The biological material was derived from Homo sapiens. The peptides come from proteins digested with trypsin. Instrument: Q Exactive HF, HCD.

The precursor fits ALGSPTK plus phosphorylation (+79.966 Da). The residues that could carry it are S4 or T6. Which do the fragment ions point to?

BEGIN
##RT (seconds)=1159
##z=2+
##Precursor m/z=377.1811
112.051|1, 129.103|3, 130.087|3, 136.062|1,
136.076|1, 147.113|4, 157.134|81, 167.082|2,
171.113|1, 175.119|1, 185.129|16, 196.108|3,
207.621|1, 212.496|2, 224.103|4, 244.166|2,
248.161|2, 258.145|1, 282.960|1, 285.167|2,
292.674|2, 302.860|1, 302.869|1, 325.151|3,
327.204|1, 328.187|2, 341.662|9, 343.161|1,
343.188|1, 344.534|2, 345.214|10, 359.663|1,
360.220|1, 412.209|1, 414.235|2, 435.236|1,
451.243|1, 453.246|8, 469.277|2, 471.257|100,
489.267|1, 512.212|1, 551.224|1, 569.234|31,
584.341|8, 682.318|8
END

The modification is on S4: ALGS[+79.9663]PTK. y2 at 248.161 and y3 at 345.214 will fit S4 but will not fit T6.

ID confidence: 99%
Ions assigned:
471.26: y5-H3PO4
157.13: a2
569.23: y5
185.13: b2
345.21: y3
341.66: y6++
584.34: y6-H3PO4
682.32: y6
147.11: y1
129.10: y1-H2O
130.09: y1-NH3
414.24: y4-H3PO4
248.16: y2
292.67: y6-H3PO4++
551.22: y5-H2O
512.21: y4
327.20: y3-H2O
207.62: y4-H3PO4++
171.11: int LG